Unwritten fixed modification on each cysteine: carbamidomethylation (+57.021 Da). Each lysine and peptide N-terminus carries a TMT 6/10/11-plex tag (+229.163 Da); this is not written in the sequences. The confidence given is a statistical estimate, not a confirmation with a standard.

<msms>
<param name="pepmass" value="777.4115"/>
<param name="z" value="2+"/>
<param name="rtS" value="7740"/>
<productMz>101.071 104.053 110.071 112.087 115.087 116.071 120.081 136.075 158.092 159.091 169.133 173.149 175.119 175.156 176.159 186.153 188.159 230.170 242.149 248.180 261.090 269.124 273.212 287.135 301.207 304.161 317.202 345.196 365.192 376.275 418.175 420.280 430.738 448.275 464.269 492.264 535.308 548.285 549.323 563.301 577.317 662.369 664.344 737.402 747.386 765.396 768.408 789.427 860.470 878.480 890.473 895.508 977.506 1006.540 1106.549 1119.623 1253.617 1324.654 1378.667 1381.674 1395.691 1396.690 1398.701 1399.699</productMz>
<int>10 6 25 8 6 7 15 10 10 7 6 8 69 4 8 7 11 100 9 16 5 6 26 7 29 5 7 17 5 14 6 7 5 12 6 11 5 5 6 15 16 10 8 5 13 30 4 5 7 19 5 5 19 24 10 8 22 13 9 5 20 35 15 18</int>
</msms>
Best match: AFESTLQLMER, probability 99%
PTMs: only the fixed ones
Theoretical neutral mass: 1552.8122 Da
Mass error: -2.4 ppm
Bonds covered: 10 of 10
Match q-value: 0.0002
Protein match: Elongator complex protein 1 (Elp1, Q7TT37)
Taxon: Mus musculus
Fragment assignments:
230.170 whole tag
175.119 y1+
765.396 b5+
301.207 b1+
273.212 a1+
1006.540 b7+
1253.617 y10+
878.480 b6+
977.506 y8+
577.317 b3+
120.081 immonium F
747.386 b5-H2O+
448.275 b2+
101.071 immonium Q
1106.549 y9+
158.092 y1-NH3+
242.149 int. LQ
664.344 b4+
112.087 immonium R-NH3
1119.623 b8+
287.135 y2-NH3+
420.280 a2+
860.470 b6-H2O+
104.053 immonium M
418.175 y3-NH3+
549.323 a3+
890.473 y7+
789.427 y6+
737.402 a5+
548.285 y4+
261.090 int. ME
304.161 y2+
768.408 precursor-H2O++

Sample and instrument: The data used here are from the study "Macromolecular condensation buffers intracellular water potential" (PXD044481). This sample is of Mus musculus origin. Recorded for this sample: material: primary lung fibroblasts; tmt channels: control, hypoosmotic, hyperosmotic, low temperature, high temperature (duplicates) mixed in one run. The protease used was trypsin. Recorded with HCD fragmentation (instrument: Q Exactive).